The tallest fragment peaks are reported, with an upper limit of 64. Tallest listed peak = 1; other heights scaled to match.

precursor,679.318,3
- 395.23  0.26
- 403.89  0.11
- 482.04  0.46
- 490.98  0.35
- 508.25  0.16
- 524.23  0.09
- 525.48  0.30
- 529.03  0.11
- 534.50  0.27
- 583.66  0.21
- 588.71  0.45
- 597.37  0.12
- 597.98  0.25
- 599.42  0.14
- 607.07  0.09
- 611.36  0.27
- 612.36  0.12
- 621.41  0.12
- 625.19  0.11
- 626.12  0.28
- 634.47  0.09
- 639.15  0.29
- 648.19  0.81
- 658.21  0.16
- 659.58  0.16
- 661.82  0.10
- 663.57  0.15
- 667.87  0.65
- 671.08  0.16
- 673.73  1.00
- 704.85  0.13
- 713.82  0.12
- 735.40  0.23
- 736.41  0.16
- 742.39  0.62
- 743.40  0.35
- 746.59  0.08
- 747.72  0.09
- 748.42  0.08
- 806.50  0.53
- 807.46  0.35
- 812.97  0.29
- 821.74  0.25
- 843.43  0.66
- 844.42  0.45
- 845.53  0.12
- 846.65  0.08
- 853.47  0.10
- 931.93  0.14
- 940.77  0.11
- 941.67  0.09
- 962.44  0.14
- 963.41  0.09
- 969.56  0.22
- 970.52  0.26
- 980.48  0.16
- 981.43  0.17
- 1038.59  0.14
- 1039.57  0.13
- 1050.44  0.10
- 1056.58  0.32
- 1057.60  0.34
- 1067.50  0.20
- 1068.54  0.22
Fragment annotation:
- y3, 395.23
- y8^2, 490.98
- b2, 508.25
- y4, 524.23
- b7^2, 529.03
- y9^2, 534.50
- b8^2, 597.37
- y5, 611.36
- y5 13C, 612.36
- b3, 621.41
- b9^2, 648.19
- parent-H2O^3, 673.73
- b4, 735.40
- y6, 742.39
- y6 13C, 743.40
- b5, 806.50
- b5 13C, 807.46
- y7, 843.43
- y7 13C, 844.42
- b6, 969.56
- y8, 980.48
- b7-H2O, 1038.59
- b7, 1056.58
- y9, 1067.50
Top hit: [+229.1629]-DYINAYSHTMSEYGR
Conf.: confident
Modifications: a TMT 6/10/11-plex tag on the N-terminus; Molecular formula: C86[13C]4H131N22[15N]O29S; Intensity explained: 52%; Order not fixed by the main ion series: D1-Y2, Y13-R15

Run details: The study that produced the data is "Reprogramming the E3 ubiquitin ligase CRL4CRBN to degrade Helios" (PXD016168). The sample derives from Homo sapiens. Conditions of this sample: run type: fraction series; strain: Jurkat; material: cells; health: T-cell acute lymphoblastic leukemia cell line; time: 4 hours; tmt channels: vehicle (DMSO) x3, ALV1 1 µM, ALV2 1 µM; fraction: 8. The sample was digested using trypsin. Instrument = Orbitrap Fusion Lumos; fragmentation = CID. Fragment masses are of low resolution, good to about 0.5 m/z.